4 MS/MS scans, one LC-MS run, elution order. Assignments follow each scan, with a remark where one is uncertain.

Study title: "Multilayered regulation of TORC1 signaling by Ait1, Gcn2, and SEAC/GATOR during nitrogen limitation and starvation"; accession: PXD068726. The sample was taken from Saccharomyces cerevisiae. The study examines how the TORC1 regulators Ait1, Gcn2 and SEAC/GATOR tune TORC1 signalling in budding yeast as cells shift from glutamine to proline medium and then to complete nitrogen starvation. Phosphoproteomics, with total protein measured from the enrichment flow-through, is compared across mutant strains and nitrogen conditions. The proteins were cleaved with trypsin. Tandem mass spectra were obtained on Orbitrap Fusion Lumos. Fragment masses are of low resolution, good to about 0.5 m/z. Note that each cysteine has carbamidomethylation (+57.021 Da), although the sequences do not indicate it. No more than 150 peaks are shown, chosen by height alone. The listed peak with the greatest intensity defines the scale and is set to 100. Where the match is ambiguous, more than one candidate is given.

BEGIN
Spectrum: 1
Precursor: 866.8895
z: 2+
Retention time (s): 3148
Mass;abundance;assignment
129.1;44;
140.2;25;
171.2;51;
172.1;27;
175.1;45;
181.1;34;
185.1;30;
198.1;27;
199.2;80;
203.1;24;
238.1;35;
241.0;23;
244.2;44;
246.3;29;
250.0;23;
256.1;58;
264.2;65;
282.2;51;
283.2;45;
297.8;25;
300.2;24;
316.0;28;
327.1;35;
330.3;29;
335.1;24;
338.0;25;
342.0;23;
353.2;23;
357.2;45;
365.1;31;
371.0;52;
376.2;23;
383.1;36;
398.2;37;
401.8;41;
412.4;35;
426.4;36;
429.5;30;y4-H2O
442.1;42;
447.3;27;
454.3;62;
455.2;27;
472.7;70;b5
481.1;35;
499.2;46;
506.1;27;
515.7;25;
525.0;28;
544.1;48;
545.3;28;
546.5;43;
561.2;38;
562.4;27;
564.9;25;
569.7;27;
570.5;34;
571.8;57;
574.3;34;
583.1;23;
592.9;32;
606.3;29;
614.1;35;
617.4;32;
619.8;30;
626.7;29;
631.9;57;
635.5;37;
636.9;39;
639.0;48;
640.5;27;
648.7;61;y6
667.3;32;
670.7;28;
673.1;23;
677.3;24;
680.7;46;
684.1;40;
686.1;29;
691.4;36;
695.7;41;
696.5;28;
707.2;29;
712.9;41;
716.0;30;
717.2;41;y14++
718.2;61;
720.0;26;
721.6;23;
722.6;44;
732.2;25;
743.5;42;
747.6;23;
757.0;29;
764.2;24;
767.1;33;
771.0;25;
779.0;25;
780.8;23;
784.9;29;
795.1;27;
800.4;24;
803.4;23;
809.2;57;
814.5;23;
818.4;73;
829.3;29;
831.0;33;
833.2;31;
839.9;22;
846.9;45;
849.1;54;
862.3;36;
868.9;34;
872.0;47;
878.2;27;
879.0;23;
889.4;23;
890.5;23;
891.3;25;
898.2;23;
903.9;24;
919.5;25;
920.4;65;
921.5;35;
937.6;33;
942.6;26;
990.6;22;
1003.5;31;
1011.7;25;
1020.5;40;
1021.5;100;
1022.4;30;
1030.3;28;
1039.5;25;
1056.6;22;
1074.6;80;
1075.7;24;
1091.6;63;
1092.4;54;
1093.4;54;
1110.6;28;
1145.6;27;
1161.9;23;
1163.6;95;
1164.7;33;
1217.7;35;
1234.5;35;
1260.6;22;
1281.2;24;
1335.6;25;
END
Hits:
1) TPTTAAATTTS(+79.97)SNANSR selected as M+1, probability 35%
2) TPTTAAAT(+79.97)TTSSNANSR selected as M+1, probability 20%
3) TPTTAAATTTSS(+79.97)NANSR selected as M+1, probability 20%
4) TPTTAAATTT(+79.97)SSNANSR selected as M+1, probability 15%
The site of the modification is ambiguous.

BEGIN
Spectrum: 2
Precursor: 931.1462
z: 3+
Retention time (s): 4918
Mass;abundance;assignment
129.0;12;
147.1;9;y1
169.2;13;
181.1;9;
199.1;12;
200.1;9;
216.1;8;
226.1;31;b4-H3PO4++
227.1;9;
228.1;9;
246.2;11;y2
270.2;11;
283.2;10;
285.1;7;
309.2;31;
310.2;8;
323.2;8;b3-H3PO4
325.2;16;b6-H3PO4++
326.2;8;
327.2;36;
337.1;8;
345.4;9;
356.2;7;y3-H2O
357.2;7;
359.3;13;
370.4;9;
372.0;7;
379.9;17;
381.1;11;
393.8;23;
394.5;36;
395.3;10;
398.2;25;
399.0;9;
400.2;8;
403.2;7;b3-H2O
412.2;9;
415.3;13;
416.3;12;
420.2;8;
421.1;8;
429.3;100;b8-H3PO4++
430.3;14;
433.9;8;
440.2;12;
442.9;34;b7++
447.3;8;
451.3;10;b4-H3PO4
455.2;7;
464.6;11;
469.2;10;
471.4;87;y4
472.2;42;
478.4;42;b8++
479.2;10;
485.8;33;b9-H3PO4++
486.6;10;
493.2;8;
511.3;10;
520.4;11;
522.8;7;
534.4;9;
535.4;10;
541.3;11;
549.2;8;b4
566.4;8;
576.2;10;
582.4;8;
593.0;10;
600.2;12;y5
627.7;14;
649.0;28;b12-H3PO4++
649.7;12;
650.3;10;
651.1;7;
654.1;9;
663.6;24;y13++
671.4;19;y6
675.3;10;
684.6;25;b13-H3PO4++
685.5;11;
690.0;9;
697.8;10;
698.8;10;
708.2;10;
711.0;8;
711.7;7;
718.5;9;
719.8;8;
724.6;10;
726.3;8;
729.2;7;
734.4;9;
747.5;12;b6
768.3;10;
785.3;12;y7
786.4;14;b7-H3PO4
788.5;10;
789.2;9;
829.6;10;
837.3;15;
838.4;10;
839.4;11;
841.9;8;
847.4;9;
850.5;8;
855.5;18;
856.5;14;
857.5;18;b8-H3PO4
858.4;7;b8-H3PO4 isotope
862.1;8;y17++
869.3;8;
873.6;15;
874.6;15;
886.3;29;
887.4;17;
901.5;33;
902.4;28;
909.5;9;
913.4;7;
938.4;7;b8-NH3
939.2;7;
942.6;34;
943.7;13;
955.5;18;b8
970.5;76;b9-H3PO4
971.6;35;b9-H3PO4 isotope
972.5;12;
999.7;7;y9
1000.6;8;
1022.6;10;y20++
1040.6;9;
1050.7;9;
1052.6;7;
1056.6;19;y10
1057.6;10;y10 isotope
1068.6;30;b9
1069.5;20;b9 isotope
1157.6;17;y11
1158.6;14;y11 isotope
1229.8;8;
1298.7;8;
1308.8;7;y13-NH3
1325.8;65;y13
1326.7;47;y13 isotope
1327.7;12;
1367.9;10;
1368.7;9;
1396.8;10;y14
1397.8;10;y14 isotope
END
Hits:
1) S(+79.97)PRQPTHAIPTQAPATGITNAEPQVK selected as M+1, probability 95%
2) SPRQPT(+79.97)HAIPTQAPATGITNAEPQVK selected as M+1, probability 5%
The site of the modification is ambiguous.
Share of listed intensity explained: 43%

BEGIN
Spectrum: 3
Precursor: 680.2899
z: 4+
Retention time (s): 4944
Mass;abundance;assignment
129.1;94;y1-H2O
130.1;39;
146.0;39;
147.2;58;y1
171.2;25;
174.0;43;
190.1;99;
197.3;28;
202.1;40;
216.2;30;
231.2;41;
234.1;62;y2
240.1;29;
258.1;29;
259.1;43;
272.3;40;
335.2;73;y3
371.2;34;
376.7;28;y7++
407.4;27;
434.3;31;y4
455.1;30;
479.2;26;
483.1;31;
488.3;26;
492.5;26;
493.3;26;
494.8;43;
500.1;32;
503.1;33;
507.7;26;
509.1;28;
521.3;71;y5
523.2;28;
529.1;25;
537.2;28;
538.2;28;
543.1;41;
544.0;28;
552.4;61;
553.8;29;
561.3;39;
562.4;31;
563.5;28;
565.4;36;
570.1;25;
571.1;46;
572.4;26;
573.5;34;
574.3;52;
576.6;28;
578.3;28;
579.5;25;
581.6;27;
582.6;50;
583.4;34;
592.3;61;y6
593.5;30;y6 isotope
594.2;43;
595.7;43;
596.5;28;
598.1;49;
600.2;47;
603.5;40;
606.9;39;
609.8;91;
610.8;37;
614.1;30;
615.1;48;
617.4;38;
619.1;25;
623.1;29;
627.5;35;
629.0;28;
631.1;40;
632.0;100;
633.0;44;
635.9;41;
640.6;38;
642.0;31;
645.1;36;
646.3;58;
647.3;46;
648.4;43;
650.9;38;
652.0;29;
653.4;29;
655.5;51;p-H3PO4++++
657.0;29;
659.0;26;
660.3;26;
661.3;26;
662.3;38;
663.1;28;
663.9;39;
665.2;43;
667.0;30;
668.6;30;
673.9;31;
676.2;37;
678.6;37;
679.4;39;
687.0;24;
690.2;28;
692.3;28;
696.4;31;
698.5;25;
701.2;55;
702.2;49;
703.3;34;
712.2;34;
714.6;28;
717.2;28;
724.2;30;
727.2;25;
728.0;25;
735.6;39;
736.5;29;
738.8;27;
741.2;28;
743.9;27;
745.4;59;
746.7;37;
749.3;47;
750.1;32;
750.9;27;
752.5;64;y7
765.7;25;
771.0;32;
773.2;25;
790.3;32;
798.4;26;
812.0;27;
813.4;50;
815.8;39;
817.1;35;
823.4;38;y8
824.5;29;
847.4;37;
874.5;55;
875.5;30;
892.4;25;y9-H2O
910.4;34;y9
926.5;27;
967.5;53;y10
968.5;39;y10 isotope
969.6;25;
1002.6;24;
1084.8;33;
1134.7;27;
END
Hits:
1) MES(+79.97)QQLSQHS(+79.97)PISHGSACASVTSK selected as M+1, probability 60%
2) MES(+79.97)QQLS(+79.97)QHSPISHGSACASVTSK selected as M+1, probability 20%
3) MESQQLS(+79.97)QHS(+79.97)PISHGSACASVTSK selected as M+1, probability 10%
The site of the modification is ambiguous.

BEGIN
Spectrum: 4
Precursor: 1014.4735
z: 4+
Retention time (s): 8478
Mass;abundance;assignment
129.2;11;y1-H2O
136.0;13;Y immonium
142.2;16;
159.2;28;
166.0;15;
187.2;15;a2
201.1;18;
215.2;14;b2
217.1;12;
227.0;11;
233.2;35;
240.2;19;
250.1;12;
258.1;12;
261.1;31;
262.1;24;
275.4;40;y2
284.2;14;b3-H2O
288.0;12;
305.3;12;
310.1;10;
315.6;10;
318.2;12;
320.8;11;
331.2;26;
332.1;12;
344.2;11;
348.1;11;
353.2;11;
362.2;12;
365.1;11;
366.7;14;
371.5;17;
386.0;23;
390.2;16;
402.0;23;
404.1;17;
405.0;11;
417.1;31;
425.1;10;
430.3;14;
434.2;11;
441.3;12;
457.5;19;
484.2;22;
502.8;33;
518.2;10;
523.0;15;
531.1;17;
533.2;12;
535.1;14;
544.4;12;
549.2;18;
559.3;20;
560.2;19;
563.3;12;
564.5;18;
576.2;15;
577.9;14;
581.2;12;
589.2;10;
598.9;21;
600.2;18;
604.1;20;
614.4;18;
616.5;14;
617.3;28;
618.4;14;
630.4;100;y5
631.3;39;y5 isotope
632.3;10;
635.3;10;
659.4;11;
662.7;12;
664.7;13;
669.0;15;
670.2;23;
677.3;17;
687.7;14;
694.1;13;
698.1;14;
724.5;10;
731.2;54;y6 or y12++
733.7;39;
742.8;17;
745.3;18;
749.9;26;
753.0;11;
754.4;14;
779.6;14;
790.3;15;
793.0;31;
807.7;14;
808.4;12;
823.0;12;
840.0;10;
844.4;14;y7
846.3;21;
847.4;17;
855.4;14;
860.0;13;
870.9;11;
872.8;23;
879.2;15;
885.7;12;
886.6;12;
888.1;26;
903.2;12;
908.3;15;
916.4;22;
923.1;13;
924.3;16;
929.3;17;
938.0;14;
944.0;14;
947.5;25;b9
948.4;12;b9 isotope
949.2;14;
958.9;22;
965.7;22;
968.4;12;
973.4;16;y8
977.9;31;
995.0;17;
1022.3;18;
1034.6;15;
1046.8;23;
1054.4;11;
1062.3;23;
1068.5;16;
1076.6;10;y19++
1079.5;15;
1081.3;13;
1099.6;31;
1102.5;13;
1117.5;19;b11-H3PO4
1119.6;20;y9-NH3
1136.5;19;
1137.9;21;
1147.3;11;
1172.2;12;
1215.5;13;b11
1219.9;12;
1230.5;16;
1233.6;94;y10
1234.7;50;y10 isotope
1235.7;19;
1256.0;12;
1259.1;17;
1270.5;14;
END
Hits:
1) ITSGSEDKEST(+79.97)PATFITGGDAFNSVDIPYELTPEEQK selected as M+1, probability 45%
2) ITSGSEDKES(+79.97)TPATFITGGDAFNSVDIPYELTPEEQK selected as M+1, probability 10%
3) ITSGSEDKESTPATFITGGDAFNS(+79.97)VDIPYELTPEEQK selected as M+1, probability 10%
4) ITSGSEDKESTPAT(+79.97)FITGGDAFNSVDIPYELTPEEQK selected as M+1, probability 5%
The site of the modification is ambiguous.